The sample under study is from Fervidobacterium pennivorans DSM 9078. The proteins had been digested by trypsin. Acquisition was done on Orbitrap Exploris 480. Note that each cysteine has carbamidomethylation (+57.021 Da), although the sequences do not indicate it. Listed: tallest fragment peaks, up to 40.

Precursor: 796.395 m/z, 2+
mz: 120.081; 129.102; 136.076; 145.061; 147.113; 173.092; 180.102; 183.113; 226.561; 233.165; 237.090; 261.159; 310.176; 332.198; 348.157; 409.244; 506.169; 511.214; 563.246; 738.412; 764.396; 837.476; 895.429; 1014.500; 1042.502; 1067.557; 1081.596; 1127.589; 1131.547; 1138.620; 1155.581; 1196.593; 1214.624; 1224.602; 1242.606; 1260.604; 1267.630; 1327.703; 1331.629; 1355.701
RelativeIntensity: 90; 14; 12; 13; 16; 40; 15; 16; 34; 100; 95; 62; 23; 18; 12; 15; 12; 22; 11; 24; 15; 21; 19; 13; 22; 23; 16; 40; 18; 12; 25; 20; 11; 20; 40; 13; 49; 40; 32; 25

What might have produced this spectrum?
LFAEYDRFISLM[Oxidation]A
Assignment confidence: firm, 99%

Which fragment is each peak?
120.08	immonium F
136.08	immonium Y
173.09	y2-CH4SO
233.17	a2
237.09	y2
261.16	b2
332.20	b3
348.16	internal FAE
764.40	prec-CH4SO²⁺
895.43	b7
1014.50	a8
1042.50	b8
1067.56	y9-CH4SO
1127.59	a9
1131.55	y9
1155.58	b9
1196.59	y10-CH4SO
1214.62	a10
1224.60	b10-H2O
1242.61	b10
1260.60	y10
1267.63	y11-CH4SO
1327.70	a11
1331.63	y11
1355.70	b11

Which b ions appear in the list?
b2, b3, b7, b8, b9, b10 and b11.

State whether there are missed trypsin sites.
1, located after R7.